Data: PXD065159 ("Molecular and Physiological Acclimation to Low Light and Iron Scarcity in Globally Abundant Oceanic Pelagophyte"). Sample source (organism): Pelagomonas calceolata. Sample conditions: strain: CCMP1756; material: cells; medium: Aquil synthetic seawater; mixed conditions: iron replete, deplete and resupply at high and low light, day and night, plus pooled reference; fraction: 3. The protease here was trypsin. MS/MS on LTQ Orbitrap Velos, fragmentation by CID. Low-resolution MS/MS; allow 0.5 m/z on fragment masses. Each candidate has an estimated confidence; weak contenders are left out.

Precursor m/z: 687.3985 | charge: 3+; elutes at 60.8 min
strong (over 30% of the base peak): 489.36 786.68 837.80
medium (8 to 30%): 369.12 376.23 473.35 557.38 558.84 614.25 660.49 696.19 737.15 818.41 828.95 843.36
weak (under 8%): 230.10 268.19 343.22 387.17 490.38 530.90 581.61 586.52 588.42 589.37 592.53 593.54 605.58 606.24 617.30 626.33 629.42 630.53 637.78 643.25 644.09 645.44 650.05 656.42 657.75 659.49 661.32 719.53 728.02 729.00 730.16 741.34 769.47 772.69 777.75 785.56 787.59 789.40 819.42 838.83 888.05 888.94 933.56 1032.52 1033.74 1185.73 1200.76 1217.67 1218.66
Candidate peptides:
  (+42.01)-AATTPWASATDK(+229.16)VLK(+229.16) 99%
Formula: C88[13C]8H156N20[15N]2O27
Theoretical neutral mass: 2059.1719 Da
Bond coverage: 8 of 14
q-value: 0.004
Protein: P-type Ca(2+) transporter (PCAL00307_LOCUS8079, A0A7S3ZSM2)
Location: 2-16
Organism: Pelagomonas calceolata
Observed mass: 2059.174 Da
Order taken from the database: A1-T3, P5-W6, S8-D11
Fragment assignments:
* 268.19 = b3-H2O
* 369.12 = b4-H2O
* 376.23 = y1
* 387.17 = b4
* 473.35 = y4++
* 489.36 = y2
* 490.38 = y2 isotope
* 588.42 = y3
* 660.49 = y8++
* 696.19 = y9++
* 737.15 = b12++
* 741.34 = b7
* 786.68 = b13++
* 828.95 = y11-NH3++ or y11-H2O++
* 837.80 = y11++
* 843.36 = b14++
* 888.05 = y12++